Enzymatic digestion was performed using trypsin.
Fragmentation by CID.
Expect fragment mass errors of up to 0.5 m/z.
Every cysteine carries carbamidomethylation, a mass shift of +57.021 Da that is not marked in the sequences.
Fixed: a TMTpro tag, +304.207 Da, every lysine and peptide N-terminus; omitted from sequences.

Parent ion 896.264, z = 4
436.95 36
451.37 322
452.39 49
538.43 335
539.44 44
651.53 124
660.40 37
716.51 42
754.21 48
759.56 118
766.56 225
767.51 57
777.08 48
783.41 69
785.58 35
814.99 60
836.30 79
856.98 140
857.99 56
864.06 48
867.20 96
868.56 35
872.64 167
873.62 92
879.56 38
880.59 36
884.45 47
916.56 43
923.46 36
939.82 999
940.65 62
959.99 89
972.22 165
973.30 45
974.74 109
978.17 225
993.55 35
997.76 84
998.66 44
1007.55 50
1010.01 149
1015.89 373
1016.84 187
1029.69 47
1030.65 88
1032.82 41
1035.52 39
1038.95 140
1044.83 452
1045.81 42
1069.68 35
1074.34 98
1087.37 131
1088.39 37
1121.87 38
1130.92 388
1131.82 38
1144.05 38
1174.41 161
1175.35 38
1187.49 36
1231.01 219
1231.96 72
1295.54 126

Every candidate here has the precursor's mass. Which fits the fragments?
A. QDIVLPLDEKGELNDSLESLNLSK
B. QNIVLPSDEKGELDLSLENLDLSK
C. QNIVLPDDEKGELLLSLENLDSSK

B, which is QNIVLPSDEKGELDLSLENLDLSK. The b and y ion matches total 9 for A, 18 for B and 11 for C.

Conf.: 0.99
Assignments:
y(1)	451.37
y(1) M+1	452.39
y(2)	538.43
y(2) M+1	539.44
y(3)	651.53
b(3)	660.40
b(4)	759.56
y(4)	766.56
y(4) M+1	767.51
b(10)(2+)	867.20
b(5)	872.64
b(5) M+1	873.62
y(5)	879.56
b(12)(2+)	959.99
b(14)(2+)	1074.34
b(15)(2+)	1130.92
b(16)(2+)	1174.41
b(17)(2+)	1231.01
b(18)(2+)	1295.54